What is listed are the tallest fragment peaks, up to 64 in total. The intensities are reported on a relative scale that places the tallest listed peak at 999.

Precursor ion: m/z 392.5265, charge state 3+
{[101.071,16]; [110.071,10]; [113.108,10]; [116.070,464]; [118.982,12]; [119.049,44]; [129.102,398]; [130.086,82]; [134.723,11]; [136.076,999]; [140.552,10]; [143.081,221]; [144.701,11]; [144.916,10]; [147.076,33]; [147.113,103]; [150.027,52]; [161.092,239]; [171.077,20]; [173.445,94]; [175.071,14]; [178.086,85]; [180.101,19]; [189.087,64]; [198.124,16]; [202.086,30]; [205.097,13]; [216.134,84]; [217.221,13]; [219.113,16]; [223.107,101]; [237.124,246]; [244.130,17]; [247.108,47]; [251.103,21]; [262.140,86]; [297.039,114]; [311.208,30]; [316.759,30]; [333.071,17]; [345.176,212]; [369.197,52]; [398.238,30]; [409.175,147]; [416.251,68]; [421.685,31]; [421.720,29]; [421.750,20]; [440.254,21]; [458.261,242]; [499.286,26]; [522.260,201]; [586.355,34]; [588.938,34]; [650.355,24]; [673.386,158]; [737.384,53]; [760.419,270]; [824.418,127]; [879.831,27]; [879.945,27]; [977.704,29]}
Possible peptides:
* STYSSKLM(ox)DK	confident, 99%
Modifications: oxidation on M8
Molecular formula: C49H82N12O19S
Intensity explained: 62%
Cleavages seen: 8 of 9
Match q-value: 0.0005
Organism: Homo sapiens
Precursor neutral mass: 1174.558 Da
Peaks accounted for: 129.102 = y1-H2O; 130.086 = y1-NH3; 136.076 = immonium Y; 147.113 = y1; 161.092 = a2; 171.077 = b2-H2O; 189.087 = b2; 244.130 = y2-H2O; 262.140 = y2; 345.176 = y3-CH4SO; 369.197 = y6(2+); 409.175 = y3; 416.251 = internal SSKL; 458.261 = y4-CH4SO; 522.260 = y4; 586.355 = y5-CH4SO; 650.355 = y5; 673.386 = y6-CH4SO; 737.384 = y6; 760.419 = y7-CH4SO; 824.418 = y7

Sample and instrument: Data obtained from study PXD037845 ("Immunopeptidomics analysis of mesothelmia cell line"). Organism(s): Homo sapiens. Protease digestion: not performed. These spectra were measured on Orbitrap Fusion.